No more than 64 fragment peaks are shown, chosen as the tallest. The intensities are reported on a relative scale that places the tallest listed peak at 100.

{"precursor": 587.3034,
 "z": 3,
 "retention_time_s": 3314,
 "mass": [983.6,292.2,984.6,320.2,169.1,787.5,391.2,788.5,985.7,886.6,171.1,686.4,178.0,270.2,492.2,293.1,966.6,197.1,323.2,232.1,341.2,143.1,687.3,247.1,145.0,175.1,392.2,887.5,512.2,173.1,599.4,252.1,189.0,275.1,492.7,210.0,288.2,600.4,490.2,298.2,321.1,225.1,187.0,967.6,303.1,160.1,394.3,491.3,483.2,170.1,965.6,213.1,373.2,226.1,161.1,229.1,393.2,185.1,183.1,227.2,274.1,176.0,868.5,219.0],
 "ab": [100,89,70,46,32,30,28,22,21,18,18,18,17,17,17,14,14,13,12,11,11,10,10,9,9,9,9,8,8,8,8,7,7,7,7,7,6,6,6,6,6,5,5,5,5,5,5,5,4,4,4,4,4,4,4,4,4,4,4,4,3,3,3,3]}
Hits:
* [Carbamidomethyl]-DFAVSTVPVTSSSHLR - 80%
* D[Carbamidomethyl]FAVSTVPVTSSSHLR - 10%
Observed mass: 1758.888 Da
Fragment annotation (first sequence): y1 = 175.1 | y2 = 288.2 | y4 = 512.2 | y5 = 599.4 | y6 = 686.4 | y7 = 787.5 | y7²⁺ = 394.3 | y8 = 886.6 | y9 = 983.6 | y9²⁺ = 492.2 | b1 = 173.1 | b2 = 320.2 | b3 = 391.2 | b4 = 490.2 | y2-H2O = 270.2 | y9-NH3 = 966.6 | b3-H2O = 373.2 | a2 = 292.2 | a1 or y2²⁺ = 145.0 | b3 M+1 = 392.2 | y6 M+1 = 687.3 | y8 M+1 = 887.5 | y9-NH3 M+1 = 967.6 | y9 M+1 = 984.6

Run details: Proteins were digested with trypsin. Fragmentation technique: HCD. Fragment m/z values are accurate only to about 0.5.